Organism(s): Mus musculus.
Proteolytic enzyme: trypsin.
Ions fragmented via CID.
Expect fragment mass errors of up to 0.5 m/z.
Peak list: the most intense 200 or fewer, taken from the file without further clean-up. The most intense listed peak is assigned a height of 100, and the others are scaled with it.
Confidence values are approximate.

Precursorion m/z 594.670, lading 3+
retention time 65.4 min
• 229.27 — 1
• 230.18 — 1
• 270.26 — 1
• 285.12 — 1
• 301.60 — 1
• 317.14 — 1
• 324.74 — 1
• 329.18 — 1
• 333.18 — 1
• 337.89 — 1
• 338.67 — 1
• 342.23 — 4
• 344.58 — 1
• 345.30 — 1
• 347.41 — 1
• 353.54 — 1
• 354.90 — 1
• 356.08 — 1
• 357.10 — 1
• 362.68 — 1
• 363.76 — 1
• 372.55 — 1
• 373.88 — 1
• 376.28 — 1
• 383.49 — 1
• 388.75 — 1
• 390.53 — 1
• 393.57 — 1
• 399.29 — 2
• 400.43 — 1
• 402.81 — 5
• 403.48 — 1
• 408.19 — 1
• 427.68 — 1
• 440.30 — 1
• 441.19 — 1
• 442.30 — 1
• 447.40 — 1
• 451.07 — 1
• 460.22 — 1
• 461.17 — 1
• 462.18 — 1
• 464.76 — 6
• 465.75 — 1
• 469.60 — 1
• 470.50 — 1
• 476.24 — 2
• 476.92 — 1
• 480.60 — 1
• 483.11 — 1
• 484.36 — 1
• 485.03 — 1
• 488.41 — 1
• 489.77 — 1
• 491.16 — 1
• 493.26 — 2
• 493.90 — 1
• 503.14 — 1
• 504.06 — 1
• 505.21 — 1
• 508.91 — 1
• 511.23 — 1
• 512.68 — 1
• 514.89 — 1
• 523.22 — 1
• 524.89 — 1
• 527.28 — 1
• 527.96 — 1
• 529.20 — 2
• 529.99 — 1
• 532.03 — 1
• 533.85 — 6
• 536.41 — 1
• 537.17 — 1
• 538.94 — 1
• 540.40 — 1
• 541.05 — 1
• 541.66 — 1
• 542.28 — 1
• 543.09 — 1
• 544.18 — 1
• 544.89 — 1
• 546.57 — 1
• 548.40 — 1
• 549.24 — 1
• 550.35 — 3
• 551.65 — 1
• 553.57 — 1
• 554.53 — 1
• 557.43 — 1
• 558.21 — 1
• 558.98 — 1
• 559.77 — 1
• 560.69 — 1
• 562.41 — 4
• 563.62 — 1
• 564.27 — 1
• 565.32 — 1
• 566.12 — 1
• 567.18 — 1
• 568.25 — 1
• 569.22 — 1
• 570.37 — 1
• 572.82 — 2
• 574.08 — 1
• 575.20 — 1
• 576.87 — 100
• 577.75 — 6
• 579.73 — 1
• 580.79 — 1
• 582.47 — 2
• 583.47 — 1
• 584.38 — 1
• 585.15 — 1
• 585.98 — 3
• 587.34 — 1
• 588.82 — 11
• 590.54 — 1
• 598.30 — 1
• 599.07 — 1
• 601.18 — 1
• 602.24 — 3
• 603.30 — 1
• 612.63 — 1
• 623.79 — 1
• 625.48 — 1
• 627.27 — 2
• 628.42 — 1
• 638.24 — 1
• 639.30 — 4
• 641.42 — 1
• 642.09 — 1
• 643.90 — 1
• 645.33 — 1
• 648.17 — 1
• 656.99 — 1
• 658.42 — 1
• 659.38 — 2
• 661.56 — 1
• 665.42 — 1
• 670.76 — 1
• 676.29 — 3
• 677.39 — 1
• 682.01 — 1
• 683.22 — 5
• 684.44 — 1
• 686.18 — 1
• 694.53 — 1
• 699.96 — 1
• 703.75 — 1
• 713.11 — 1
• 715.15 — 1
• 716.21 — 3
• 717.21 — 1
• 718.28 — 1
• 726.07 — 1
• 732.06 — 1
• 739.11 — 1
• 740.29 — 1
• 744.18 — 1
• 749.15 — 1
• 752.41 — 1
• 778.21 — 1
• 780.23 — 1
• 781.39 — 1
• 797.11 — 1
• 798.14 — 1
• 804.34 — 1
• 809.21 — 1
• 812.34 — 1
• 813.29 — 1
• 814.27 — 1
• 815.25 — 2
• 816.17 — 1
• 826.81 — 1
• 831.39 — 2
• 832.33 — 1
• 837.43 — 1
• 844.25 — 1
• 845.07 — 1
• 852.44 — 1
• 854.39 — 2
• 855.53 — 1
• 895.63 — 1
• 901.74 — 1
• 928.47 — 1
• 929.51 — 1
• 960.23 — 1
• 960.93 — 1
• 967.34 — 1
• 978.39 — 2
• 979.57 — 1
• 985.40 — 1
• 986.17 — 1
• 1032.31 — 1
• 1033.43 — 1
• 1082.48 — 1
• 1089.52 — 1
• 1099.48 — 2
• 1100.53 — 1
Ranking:
  (+229.16)-VIPHQFDGGPEK(+229.16): 99%
Modifications: a TMT 6/10/11-plex tag on the N-terminus and a TMT 6/10/11-plex tag on K12; Formula: C76[13C]8H130N18[15N]2O22; Share of listed intensity explained: 18%; Backbone bonds with an ion: 7 of 11; From protein: Ecotropic viral integration site 5 protein (Evi5, P97366); Taxon: Mus musculus; Measured neutral mass: 1780.988 Da; Order not fixed by the main ion series: V1-H4, E11-K12
Peak identities: [(602.24, "y3"), (716.21, "y5"), (978.39, "y7"), (676.29, "b4"), (402.81, "b5^2+"), (476.24, "b6^2+"), (533.85, "b7^2+"), (562.41, "b8^2+"), (639.30, "b10^2+"), (588.82, "precursor-H2O^3+"), (603.30, "y3 13C"), (677.39, "b4 13C"), (717.21, "y5 13C"), (979.57, "y7 13C")]